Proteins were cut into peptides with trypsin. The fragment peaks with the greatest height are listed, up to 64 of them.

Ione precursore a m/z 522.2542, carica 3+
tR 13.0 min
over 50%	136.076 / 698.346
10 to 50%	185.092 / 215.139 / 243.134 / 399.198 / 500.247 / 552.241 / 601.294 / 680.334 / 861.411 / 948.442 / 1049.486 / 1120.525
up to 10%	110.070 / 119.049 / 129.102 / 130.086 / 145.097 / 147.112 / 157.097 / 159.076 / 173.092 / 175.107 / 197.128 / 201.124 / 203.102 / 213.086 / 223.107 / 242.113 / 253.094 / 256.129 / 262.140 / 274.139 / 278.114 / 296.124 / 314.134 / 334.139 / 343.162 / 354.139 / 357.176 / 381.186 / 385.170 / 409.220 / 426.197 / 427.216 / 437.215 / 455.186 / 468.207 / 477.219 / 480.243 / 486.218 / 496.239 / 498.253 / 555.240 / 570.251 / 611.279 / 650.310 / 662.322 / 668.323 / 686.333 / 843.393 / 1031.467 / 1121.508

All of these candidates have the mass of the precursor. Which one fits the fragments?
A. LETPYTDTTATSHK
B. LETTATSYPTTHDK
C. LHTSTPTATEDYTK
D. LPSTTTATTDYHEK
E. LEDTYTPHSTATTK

Option B, LETTATSYPTTHDK. Matched b and y ions: 3 for A, 11 for B, 1 for C, 1 for D and 3 for E.

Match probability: 99%
Peak assignments: 698.346 is y6, 136.076 is imm Y, 215.139 is a2, 948.442 is y8, 243.134 is b2, 1049.486 is y9, 861.411 is y7, 601.294 is y5, 500.247 is y4, 185.092 is int(TT-H2O), 399.198 is y3, 552.241 is int(PTTHD), 1120.525 is y10, 680.334 is y6-H2O, 256.129 is int(TTA-H2O), 203.102 is int(TT), 175.107 is int(TT-CO), 173.092 is int(TA), 130.086 is y1-NH3, 129.102 is y1-H2O, 253.094 is int(HD), 262.140 is y2, 145.097 is int(TA-CO), 686.333 is b7-H2O, 147.112 is y1, 437.215 is int(PTTH), 843.393 is y7-H2O, 274.139 is int(TTA), 381.186 is y3-H2O, 110.070 is imm H, 427.216 is b4-H2O, 242.113 is y4-NH3++, 354.139 is int(THD), 455.186 is int(TTHD), 498.253 is b5-H2O